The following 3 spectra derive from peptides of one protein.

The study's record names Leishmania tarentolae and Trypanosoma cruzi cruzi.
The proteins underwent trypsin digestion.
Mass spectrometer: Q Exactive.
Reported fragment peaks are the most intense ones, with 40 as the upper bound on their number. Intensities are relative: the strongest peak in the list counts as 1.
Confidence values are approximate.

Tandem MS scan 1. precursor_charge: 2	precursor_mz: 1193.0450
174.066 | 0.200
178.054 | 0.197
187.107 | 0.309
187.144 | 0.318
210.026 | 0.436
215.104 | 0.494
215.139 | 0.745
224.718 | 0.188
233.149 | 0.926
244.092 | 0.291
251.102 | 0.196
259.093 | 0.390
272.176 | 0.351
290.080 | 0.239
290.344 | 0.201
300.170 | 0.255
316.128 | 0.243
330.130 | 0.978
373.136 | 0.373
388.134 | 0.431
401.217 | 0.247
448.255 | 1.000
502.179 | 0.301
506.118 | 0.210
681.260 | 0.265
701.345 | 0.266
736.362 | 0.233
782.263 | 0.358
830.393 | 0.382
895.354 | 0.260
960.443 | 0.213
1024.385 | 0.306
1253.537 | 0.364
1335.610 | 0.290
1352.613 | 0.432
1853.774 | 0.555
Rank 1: DVDYC(cam)ELEKTVNEEEWLTL
Conf.: confident, 99%
Identified fragments:
330.130 b3
233.149 y2
215.139 y2-H2O
1853.774 b15
215.104 b2
1352.613 b11
388.134 EEE internal
259.093 EE internal
373.136 NEE internal
1253.537 b10
782.263 b6
272.176 WL-CO internal
187.107 a2
1024.385 b8
502.179 NEEE internal
244.092 NE internal
895.354 b7
300.170 WL internal
401.217 WLT internal
316.128 EW internal
290.080 C(cam)E internal

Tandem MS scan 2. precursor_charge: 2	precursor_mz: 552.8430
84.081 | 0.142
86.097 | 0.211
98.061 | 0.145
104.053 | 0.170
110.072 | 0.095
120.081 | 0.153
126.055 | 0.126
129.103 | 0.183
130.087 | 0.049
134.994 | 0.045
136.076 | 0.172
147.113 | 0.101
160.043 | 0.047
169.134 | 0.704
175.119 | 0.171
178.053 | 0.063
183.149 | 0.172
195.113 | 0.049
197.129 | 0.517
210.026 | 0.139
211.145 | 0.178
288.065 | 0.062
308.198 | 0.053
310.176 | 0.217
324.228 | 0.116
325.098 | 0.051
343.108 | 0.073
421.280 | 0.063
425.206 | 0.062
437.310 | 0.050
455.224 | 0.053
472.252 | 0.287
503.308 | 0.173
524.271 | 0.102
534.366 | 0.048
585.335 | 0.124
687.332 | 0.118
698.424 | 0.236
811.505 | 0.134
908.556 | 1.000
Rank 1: VPPLLIPAER
Conf.: confident, 99%
Identified fragments:
908.556 y8
169.134 a2
197.129 b2
472.252 y4
698.424 y6
86.097 immonium L/I
211.145 PL internal
503.308 y9++
183.149 PL-CO internal
175.119 y1
811.505 y7
585.335 y5
324.228 PLL internal
421.280 PPLL internal
455.224 y4-NH3
308.198 PPL internal
437.310 PLLI internal
195.113 PP internal
534.366 PPLLI internal

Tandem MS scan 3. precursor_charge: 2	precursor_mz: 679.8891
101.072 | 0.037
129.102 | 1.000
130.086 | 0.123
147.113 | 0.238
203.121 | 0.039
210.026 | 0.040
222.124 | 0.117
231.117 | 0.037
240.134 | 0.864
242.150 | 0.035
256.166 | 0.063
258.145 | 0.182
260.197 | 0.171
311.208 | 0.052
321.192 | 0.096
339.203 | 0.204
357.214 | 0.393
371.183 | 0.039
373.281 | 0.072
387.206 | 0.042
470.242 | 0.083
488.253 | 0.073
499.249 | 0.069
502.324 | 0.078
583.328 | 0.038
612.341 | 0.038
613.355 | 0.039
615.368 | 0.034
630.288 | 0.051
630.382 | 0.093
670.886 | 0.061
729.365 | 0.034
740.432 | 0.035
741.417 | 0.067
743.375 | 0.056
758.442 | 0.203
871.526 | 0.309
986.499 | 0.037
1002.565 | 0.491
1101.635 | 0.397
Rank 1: EKVMLQQEILK
Conf.: confident, 99%
Identified fragments:
129.102 y1-H2O
240.134 b2-H2O
1002.565 y8
1101.635 y9
357.214 b3
871.526 y7
147.113 y1
339.203 b3-H2O
758.442 y6
258.145 b2
260.197 y2
130.086 y1-NH3
630.382 y5
470.242 b4-H2O
502.324 y4
488.253 b4
373.281 y3
499.249 LQQE internal
741.417 y6-NH3
670.886 precursor-H2O++
613.355 y5-NH3
203.121 VM-CO internal
583.328 b5-H2O
231.117 VM internal
986.499 b8
101.072 immonium Q
740.432 y6-H2O
242.150 LQ internal
615.368 y10++

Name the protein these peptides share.
Uncharacterized protein (LtaPh_3032500, A0A640KPI4, Leishmania tarentolae).

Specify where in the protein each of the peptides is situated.
VPPLLIPAER (191-200), EKVMLQQEILK (201-211), DVDYCELEKTVNEEEWLTL (515-533).

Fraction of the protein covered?
8% of the protein: 40 of 533 residues.